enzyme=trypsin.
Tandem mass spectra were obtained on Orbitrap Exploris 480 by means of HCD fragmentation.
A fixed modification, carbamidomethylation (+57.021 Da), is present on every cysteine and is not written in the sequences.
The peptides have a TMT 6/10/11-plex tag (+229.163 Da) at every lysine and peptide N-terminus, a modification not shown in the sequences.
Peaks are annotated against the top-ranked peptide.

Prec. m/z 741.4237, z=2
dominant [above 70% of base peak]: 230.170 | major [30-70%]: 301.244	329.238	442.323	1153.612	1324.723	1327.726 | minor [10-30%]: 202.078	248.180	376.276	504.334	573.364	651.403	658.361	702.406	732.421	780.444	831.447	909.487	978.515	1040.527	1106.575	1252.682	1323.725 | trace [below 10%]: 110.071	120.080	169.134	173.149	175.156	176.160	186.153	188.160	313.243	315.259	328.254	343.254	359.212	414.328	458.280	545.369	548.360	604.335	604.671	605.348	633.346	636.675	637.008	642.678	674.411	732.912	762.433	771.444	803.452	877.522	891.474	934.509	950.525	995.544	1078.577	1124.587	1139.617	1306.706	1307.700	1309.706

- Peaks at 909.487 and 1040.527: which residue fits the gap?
  Taking the difference yields 131.040, in agreement with methionine (M), residue mass 131.040.

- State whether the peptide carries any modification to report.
  The answer is no.

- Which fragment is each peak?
  376.28 y1 +K, 504.33 y2 +Q, 651.40 y3 +F, 780.44 y4 +E, 909.49 y5 +E, 1040.53 y6 +M, 1153.61 y7 +L, 329.24 b1 +V, 442.32 b2 +L, 573.36 b3 +M, 702.41 b4 +E, 831.45 b5 +E, 978.52 b6 +F, 1106.58 b7 +Q, 762.43 y4-H2O, 891.47 y5-H2O, 301.24 a1, 414.33 a2, 545.37 a3, 674.41 a4, 803.45 a5, 950.53 a6, 1078.58 a7, 732.42 parent-H2O^2, 732.91 parent-NH3^2, 120.08 F immonium, 230.17 cleaved tag

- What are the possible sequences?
  1. VLMEEFQK: confident, 99%

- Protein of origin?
  DUF1697 domain-containing protein (EG352_03940, A0AAD0YTR2, Chryseobacterium indologenes), residues 109 to 116; the same sequence is also encoded elsewhere (other genes: 1).

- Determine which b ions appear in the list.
  b1, b2, b3, b4, b5, b6 and b7.